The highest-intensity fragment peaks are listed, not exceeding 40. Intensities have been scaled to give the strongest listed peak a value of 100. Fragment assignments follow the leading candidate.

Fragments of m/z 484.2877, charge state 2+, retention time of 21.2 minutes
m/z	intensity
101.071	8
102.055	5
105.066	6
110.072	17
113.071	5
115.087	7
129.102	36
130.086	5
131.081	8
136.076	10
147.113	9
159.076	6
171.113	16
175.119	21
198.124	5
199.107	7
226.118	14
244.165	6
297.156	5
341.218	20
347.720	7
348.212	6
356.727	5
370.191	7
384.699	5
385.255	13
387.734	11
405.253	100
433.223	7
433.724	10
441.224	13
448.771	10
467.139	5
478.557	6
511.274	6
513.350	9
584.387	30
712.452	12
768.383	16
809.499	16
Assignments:
mz,ion
101.071,immonium Q
131.081,a2
159.076,b2
175.119,y1
198.124,PQ-CO internal
226.118,PQ internal
297.156,PQA internal
348.212,y6-NH3^2
356.727,y6^2
385.255,y3
405.253,y7^2
448.771,y8^2
513.350,y4
584.387,y5
712.452,y6
809.499,y7
Ranking:
1. ASPQAKPLR - confident, 99%
Error: -0.2 ppm; Explained intensity: 53%; Backbone bonds with an ion: 7 of 8; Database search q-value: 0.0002; Protein: Protein bassoon (Bsn, O88737); Protein's organism: Mus musculus; Residues the ladder does not order: P7-L8

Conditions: This one is from Mus musculus. Sample details: genotype: wild type; material: forebrain; extract: integral membrane fraction (carbonate-extracted); time: adult. Protein cleavage by trypsin.